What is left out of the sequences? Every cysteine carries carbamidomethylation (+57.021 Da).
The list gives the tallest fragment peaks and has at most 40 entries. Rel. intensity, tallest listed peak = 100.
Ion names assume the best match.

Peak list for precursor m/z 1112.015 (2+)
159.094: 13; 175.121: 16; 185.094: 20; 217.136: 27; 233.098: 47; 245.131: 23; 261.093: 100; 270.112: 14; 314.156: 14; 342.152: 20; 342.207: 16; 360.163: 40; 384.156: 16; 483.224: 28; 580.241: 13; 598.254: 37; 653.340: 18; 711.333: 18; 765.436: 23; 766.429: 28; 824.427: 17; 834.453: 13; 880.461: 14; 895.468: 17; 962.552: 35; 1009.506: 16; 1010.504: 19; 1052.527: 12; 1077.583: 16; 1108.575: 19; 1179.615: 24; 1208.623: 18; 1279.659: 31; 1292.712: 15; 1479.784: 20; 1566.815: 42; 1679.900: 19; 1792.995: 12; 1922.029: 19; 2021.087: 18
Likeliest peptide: unidentified
Measured neutral mass: 2222.015 Da

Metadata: The sample was obtained from Borreliella burgdorferi. Recorded for this sample: strain: B31; time: stationary phase; method: Q Exactive.